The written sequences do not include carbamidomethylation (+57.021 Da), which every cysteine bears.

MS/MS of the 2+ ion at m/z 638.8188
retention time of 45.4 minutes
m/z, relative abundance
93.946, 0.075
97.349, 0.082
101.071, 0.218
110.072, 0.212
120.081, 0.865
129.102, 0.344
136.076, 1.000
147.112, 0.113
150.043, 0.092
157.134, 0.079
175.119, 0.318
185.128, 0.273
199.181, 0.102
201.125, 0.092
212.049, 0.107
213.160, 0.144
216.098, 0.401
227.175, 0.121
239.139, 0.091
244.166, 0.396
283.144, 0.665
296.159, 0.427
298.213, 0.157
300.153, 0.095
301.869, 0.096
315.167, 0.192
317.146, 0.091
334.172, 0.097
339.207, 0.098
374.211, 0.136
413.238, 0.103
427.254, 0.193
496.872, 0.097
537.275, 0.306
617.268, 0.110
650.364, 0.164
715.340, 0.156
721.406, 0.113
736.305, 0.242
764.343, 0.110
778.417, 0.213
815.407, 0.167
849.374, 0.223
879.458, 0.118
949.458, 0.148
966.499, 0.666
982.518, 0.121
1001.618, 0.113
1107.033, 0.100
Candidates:
1. FYSTGAIYAQR | 99%
Calculated mass: 1275.6248 Da | Share of listed intensity explained: 50% | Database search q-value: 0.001 | Precursor neutral mass: 1275.623 Da
Peak annotations: immonium Q (101.071); immonium F (120.081); immonium Y (136.076); int AI-28 (157.134); y1 (175.119); int AI (185.128); a2 (283.144); int STGA (317.146); y3 (374.211); y4 (537.275); y5 (650.364); y6 (721.406); y7 (778.417); y8 (879.458); y9-17 (949.458); y9 (966.499)

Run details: The protein sample was treated with trypsin for digestion. The peptide ions were fragmented by HCD; the mass spectrometer was Q Exactive.